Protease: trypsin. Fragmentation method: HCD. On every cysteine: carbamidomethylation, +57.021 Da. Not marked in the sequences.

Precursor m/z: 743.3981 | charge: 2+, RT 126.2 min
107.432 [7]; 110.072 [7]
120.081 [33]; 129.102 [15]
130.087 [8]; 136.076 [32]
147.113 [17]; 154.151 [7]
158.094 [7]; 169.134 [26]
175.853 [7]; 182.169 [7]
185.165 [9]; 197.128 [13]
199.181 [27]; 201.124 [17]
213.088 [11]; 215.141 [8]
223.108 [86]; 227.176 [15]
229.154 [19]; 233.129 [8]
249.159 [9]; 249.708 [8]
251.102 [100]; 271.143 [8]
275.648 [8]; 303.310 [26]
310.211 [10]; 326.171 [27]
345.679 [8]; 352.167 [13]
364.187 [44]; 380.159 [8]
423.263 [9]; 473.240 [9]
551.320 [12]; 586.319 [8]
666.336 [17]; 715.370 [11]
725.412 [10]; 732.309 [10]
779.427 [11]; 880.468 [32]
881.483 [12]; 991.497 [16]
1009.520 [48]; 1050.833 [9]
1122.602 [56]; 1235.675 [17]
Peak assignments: [(147.113, "y1 +K"), (423.263, "y3 +YL"), (551.320, "y4 +Q"), (666.336, "y5 +D"), (779.427, "y6 +I"), (880.468, "y7 +T"), (1009.520, "y8 +E"), (1122.602, "y9 +L"), (1235.675, "y10 +I"), (251.102, "b2 +SY"), (364.187, "b3 +I"), (129.102, "y1-H2O"), (130.087, "y1-NH3"), (991.497, "y8-H2O"), (223.108, "a2"), (197.128, "int TI-H2O"), (199.181, "int IL-CO"), (215.141, "int TI"), (227.176, "int IL"), (136.076, "immonium Y")]
Proposed peptides:
1. SYILETIDQYLK	0.99
PTMs: none; Molecular formula: C69H108N14O22; Calculated mass: 1484.7763 Da; Precursor error: +3.6 ppm; Matched intensity: 62%; Cleavages seen: 9 of 11; Order not fixed by the main ion series: S1-Y2, Y10-L11